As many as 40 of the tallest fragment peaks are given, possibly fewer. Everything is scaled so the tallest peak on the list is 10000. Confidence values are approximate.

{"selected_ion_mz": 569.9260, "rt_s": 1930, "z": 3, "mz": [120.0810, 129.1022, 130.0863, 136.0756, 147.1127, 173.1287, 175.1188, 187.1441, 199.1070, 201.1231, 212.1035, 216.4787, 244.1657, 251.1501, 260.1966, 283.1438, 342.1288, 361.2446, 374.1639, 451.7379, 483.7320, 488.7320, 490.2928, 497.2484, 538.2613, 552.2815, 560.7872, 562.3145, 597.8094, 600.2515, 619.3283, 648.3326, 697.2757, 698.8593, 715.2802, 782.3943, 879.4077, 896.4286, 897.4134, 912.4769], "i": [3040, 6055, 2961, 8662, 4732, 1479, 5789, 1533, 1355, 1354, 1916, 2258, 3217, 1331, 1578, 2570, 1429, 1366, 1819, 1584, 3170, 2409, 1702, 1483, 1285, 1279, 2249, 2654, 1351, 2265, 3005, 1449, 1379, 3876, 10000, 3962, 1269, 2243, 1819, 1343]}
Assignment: GC(cam)RPEDPNYEETIK
Conf.: almost certain, 99%
PTMs: carbamidomethylation on C2
Share of listed intensity explained: 57%
Cleavages seen: 10 of 13
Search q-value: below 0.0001
From protein: TNF receptor-associated factor 6 (Traf6, P70196)
Position in protein: 295-308
Species: Mus musculus
Neutral mass: 1706.756 Da
Order not shown by the fragments: G1-R3, P4-E5
Ion assignments:
129.10 → y1-H2O
130.09 → y1-NH3
136.08 → immonium Y
147.11 → y1
212.10 → int. PN
260.20 → y2
342.13 → int. PED
361.24 → y3
374.16 → b3
488.73 → y8-NH3++
490.29 → y4
497.25 → y8++
600.25 → b5
619.33 → y5
697.28 → b6-H2O
715.28 → b6
782.39 → y6
879.41 → y7-NH3
896.43 → y7

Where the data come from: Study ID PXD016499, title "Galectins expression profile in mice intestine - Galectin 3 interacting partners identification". Source species: Mus musculus. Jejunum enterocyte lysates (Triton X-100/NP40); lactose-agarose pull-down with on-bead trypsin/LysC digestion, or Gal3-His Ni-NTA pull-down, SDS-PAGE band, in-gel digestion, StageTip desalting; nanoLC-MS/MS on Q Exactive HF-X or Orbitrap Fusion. The sample: strain: C57BL/6; material: jejunum enterocytes. Proteins were subjected to digestion with trypsin. Spectra were acquired by HCD fragmentation.